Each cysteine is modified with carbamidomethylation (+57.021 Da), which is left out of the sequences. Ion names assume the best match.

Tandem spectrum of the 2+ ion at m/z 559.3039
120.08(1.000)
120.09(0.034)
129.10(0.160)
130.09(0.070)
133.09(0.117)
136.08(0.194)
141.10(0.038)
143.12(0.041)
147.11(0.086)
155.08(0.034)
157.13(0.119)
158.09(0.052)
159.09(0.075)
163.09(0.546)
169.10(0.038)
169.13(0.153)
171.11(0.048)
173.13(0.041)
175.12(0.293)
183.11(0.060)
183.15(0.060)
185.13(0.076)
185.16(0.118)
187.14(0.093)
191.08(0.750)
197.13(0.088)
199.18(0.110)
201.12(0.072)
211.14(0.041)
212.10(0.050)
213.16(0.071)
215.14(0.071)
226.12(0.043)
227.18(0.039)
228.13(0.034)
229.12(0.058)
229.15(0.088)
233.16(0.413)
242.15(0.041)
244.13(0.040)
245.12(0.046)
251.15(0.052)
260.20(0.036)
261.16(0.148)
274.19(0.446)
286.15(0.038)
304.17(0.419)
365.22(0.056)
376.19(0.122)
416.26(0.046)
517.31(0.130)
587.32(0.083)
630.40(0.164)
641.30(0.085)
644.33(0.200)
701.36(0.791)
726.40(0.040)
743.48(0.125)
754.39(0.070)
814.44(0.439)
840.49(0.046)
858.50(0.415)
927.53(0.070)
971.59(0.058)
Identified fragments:
ion	m/z
y1	175.12
y2	274.19
y5	587.32
y6	644.33
y7	701.36
y8	814.44
y9	927.53
b1	191.08
b2	304.17
y1-NH3	158.09
a1	163.09
internal LG-CO	143.12
internal GP	155.08
internal LG	171.11
internal LL-CO	199.18
internal GGP	212.10
internal LL	227.18
internal LGG	228.13
immonium F	120.08
Leading candidate: (carb)-FLLGGPTDVR, probability 0.85
Modifications: carbamylation on the N-terminus
Molecular formula: C50H80N14O15
Monoisotopic mass: 1116.5928 Da
Precursor mass error: +0.4 ppm
Explained intensity: 56%
Bonds covered: 7 of 9
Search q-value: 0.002
Order taken from the database: P6-D8

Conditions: The sample is from Sporothrix sp. EVs lyophilized, bead-lysed in 8 M urea, reduced (DTT), alkylated (iodoacetamide), trypsin-digested, stage-tip desalted; nanoLC C18 90-min gradient on Orbitrap Exploris 480, DDA with HCD. Protease used: trypsin. Setup: Orbitrap Exploris 480, HCD.